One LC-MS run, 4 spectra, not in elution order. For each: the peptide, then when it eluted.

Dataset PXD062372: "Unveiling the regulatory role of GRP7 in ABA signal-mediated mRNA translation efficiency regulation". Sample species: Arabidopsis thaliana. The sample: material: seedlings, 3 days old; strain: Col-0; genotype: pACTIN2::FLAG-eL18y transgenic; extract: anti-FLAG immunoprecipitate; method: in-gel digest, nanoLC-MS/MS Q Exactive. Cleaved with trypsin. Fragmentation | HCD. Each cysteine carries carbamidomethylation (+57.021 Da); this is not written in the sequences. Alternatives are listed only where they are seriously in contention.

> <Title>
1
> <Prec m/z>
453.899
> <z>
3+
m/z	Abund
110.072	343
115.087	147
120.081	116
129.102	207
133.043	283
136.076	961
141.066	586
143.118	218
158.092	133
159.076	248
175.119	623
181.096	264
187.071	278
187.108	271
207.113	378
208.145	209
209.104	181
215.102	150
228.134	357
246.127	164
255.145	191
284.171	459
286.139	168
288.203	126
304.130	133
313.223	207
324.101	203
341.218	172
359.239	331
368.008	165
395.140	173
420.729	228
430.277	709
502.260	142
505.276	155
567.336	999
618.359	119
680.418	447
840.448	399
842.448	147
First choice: ADVAYCIHALAR, probability 0.99
Explained peaks:
immonium H	110.07
immonium C(cam)	133.04
immonium Y	136.08
y1-17	158.09
a2	159.08
y1	175.12
b2	187.07
int(DV-28)	187.11
int(HA)	209.10
int(DV)	215.10
y5^2+	284.17
b3	286.14
int(YC)	324.10
y3	359.24
int(AYC)	395.14
y7^2+	420.73
y4	430.28
y8^2+	502.26
y5	567.34
y6	680.42
y7	840.45
Elution time: 33.9 minutes

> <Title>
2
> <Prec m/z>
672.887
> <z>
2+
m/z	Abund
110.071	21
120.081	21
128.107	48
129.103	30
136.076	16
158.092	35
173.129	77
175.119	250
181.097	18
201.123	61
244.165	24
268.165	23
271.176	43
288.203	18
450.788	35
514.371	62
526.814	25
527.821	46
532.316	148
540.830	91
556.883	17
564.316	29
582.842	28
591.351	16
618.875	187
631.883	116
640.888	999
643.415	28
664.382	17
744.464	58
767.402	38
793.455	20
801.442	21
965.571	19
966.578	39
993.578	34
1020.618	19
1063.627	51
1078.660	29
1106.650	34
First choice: VTPM(+15.99)RTEIIIR, probability 0.99
Explained peaks:
y1-17	158.09
a2	173.13
y1	175.12
b2	201.12
y2-17	271.18
y2	288.20
y7^2+	450.79
y4	514.37
y9-17^2+	564.32
precursor-64^2+	640.89
y5	643.42
y6	744.46
b7-64	767.40
b9-64	993.58
Elution time: 21.4 minutes

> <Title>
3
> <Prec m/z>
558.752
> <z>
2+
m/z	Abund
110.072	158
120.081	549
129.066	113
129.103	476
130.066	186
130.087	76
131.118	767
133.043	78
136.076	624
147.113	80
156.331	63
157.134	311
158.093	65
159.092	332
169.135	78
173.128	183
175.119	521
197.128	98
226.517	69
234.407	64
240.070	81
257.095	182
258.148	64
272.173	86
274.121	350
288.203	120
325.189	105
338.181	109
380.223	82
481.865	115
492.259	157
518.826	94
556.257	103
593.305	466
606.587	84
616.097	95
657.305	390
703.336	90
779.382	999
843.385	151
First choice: LCWTAM(+15.99)YR, probability 0.99
Explained peaks:
immonium C(cam)	133.04
immonium Y	136.08
y1-17	158.09
immonium W	159.09
y1	175.12
b2	274.12
y2	338.18
y4-64	492.26
y4	556.26
y5-64	593.31
y5	657.31
y6-64	779.38
y6	843.39
Elution time: 29.9 minutes

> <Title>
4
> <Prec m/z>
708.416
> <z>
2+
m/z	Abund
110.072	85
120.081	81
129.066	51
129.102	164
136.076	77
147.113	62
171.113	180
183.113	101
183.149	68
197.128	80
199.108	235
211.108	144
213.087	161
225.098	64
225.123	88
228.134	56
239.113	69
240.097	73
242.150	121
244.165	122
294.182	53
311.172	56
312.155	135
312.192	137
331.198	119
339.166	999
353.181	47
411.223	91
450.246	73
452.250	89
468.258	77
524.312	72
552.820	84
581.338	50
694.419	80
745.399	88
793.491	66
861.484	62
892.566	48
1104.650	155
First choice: TPLPDVVIIHSPK, probability 0.99
Explained peaks:
immonium H	110.07
y1-18	129.10
y1	147.11
a2	171.11
b2	199.11
y2	244.17
b3-18	294.18
int(PDV)	312.16
b3	312.19
y3	331.20
int(PDVV)	411.22
y4-18	450.25
y4	468.26
int(PDVVI)	524.31
y10^2+	552.82
y5	581.34
y6	694.42
y7	793.49
y8	892.57
y10	1104.65
Elution time: 44.4 minutes